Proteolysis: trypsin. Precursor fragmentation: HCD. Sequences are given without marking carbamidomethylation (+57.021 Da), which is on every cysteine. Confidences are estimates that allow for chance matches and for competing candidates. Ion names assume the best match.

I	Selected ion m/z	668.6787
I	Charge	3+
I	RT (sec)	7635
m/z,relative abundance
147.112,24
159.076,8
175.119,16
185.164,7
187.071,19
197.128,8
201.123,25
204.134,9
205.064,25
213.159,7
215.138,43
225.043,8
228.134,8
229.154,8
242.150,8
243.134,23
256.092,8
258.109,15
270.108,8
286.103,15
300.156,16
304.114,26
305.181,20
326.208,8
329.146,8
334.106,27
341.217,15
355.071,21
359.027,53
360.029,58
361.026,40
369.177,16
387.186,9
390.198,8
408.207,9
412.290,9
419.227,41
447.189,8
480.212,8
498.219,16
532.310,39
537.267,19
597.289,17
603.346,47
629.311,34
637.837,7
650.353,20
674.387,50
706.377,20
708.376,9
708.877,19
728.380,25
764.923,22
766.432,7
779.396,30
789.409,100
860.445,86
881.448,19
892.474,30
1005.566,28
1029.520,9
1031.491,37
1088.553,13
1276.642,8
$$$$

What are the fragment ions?
y1 (147.112) | y3 (305.181) | y4 (419.227) | y5 (532.310) | y6 (603.346) | y7 (674.387) | y8 (789.409) | y9 (860.445) | y11 (1088.553) | y13 (1276.642) | y18²⁺ (881.448) | b2 (243.134) | b6 (629.311) | b7 (728.380) | b10 (1031.491) | y2-NH3 (201.123) | b5-H2O (498.219) | a2 (215.138) | int GT (159.076) | int IV-CO (185.164) | int AD (187.071) | int IV (213.159) | int IN (228.134) | int ADA (258.109) | int TSD-H2O (286.103) | int DIA (300.156) | int TSD (304.114) | int ADAA (329.146) | int DGTI (387.186)

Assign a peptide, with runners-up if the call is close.
IEDGTIVTSDIADAAINSAK [99%]